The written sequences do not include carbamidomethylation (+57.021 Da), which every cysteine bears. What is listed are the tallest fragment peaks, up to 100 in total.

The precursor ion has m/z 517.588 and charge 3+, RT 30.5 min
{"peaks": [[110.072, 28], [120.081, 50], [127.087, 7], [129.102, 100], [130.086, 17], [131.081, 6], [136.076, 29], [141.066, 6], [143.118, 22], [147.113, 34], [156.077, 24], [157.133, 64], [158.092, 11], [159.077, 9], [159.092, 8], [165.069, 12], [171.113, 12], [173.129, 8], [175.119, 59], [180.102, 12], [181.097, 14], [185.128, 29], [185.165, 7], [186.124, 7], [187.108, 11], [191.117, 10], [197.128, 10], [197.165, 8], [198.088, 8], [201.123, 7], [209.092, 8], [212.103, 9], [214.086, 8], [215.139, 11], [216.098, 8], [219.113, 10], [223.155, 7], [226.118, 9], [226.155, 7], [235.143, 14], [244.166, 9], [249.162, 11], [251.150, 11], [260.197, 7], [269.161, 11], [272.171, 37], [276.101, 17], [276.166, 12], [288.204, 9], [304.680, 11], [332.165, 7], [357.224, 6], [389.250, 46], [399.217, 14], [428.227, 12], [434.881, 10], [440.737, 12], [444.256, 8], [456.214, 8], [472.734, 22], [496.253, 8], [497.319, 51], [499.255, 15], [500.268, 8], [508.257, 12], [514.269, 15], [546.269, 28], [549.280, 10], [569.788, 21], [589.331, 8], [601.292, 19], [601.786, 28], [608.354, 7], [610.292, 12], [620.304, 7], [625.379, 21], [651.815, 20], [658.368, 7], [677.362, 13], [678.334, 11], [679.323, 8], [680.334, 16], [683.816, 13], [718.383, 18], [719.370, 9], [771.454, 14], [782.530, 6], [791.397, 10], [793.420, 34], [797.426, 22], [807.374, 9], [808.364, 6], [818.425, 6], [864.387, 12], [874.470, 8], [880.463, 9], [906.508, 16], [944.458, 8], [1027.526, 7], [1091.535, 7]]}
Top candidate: ALM(ox)QFM(ox)GDQPKPR
Probability correct: 99%
Share of listed intensity explained: 39%
Backbone bonds with an ion: 9 of 12
Precursor neutral mass: 1549.742 Da
Stretches of unproven order: A1-L2, G7-D8, P10-K11
Annotated peaks:
120.081: F immonium
157.133: a2
158.092: y1-17
175.119: y1
185.128: b2
249.162: y4(2+)
272.171: y2
304.680: y5-17(2+)
332.165: b3
399.217: y7(2+)
440.737: y8-64(2+)
456.214: y11(3+)
472.734: y8(2+)
496.253: prec-64(3+)
497.319: y4
514.269: y9-64(2+)
546.269: y9(2+)
601.292: y10-18(2+)
601.786: y10-17(2+)
608.354: y5-17
610.292: y10(2+)
625.379: y5
651.815: y11-64(2+)
683.816: y11(2+)
797.426: y7
880.463: y8-64
944.458: y8
1027.526: y9-64
1091.535: y9

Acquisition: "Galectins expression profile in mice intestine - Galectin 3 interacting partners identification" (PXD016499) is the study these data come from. Sample source (organism): Mus musculus. Sample conditions: strain: C57BL/6; material: jejunum enterocytes. The protein sample was treated with trypsin for digestion. Fragmentation by HCD.